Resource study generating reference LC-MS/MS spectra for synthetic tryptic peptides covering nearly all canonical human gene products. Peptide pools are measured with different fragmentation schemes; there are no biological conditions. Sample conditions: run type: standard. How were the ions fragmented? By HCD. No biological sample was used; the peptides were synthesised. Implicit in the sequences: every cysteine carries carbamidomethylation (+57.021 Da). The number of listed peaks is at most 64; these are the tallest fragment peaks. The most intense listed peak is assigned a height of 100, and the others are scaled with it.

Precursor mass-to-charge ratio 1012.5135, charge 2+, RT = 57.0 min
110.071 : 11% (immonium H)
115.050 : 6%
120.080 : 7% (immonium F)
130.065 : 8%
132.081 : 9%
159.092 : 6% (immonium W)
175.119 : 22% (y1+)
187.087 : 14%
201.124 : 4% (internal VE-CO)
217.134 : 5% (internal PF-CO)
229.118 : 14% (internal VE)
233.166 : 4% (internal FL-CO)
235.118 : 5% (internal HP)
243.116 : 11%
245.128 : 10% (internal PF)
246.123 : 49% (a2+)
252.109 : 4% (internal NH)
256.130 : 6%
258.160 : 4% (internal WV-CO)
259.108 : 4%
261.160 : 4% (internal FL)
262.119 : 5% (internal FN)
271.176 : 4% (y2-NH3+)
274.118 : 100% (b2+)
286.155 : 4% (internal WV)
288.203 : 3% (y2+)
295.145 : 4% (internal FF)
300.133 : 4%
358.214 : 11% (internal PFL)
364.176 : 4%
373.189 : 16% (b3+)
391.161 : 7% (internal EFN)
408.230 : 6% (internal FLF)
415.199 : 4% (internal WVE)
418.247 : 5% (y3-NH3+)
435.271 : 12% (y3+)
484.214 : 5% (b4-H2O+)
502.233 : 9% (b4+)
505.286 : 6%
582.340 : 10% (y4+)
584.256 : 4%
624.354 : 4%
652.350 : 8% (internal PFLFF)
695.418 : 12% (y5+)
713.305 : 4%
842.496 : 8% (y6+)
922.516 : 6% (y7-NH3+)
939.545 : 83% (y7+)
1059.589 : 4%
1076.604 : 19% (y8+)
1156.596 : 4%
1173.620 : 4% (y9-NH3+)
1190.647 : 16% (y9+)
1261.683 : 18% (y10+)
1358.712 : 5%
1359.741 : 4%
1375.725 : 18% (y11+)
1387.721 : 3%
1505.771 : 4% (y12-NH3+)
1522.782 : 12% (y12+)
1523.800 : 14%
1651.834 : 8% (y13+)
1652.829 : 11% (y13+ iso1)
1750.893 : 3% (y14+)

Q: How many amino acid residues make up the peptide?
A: 16 residues long.

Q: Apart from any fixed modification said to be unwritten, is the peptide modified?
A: No, none to report.

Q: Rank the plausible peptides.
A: SWVEFNANHPFLFFIR
Estimated probability: 99%